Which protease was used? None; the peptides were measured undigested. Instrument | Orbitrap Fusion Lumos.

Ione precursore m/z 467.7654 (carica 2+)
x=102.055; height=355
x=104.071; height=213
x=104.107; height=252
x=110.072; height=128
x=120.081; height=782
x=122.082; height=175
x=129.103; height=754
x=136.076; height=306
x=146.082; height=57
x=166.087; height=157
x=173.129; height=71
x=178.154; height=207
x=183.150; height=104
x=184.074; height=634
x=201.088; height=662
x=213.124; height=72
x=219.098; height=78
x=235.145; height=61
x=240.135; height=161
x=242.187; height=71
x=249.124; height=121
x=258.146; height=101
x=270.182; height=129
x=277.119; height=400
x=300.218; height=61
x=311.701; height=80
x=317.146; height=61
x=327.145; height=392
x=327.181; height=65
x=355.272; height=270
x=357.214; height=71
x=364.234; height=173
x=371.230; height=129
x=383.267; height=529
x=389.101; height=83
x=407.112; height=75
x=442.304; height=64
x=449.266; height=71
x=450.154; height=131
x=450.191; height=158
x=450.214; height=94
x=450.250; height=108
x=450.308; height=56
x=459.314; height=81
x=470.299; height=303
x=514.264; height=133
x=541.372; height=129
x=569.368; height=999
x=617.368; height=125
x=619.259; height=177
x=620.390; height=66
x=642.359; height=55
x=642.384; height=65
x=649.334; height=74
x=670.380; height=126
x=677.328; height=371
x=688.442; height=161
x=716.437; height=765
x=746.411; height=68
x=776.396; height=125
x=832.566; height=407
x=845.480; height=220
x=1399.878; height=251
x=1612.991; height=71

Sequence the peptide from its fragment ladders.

Given a precursor m/z of 467.7654 and a charge of 2+, the neutral mass equals 933.516 Da.

b ions: N-terminus first, starting mass one proton (1.007):
b2 258.146: +257.139 = perhaps E + K, or R + T (order unknown)
b3 371.230: +113.084 = L/I
b4 470.299: +99.069 = V
b5 569.368: +99.069 = V
b6 716.437: +147.069 = F
b7 845.480: +129.043 = E
What is left from the last b ion to MH+ less water: 71.03 = A

What the steps support is [gap 257.139]LVVFEA; they leave the rest open. Read L as L or I.

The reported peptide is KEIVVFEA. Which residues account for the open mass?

KE weighs 257.138, for the gap of 257.139.
Its calculated mass is 933.517 Da, and the precursor gives 933.516.

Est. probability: 0.99
Fragment assignments:
  569.368 b5
  120.081 F immonium
  716.437 b6
  201.088 y2-H2O
  102.055 E immonium
  470.299 b4
  845.480 b7
  240.135 b2-H2O
  688.442 a6
  371.230 b3
  541.372 a5
  258.146 b2
  219.098 y2
  442.304 a4